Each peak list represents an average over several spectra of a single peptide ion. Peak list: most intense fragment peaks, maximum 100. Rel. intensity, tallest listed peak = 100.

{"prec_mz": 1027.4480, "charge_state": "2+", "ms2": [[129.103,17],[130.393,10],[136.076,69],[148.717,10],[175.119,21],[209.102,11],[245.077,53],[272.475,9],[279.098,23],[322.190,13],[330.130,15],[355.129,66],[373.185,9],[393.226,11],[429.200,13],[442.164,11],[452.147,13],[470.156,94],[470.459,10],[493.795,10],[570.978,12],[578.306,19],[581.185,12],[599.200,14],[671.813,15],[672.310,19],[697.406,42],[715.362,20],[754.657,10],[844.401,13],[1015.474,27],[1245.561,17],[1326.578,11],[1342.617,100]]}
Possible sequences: {"[+27.9949]-YYDELPTEGNEHGQAFR": "99%"}
Modifications: formylation on the N-terminus
Chemical formula: C90H124N24O32
Calculated monoisotopic mass: 2052.8813 Da
Matched intensity: 77%
Fragment annotation: 136.08 is imm Y, 175.12 is y1, 245.08 is internal-DE, 279.10 is internal-YD, 322.19 is y2, 355.13 is b2, 393.23 is y3, 442.16 is a3, 452.15 is b3-H2O, 470.16 is b3, 578.31 is y5, 581.19 is b4-H2O, 599.20 is b4, 671.81 is y12++, 672.31 is y12++ isotope, 715.36 is y6, 844.40 is y7, 1015.47 is y9, 1245.56 is y11, 1342.62 is y12

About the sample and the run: The biological material was derived from Escherichia coli. Fragmentation: HCD.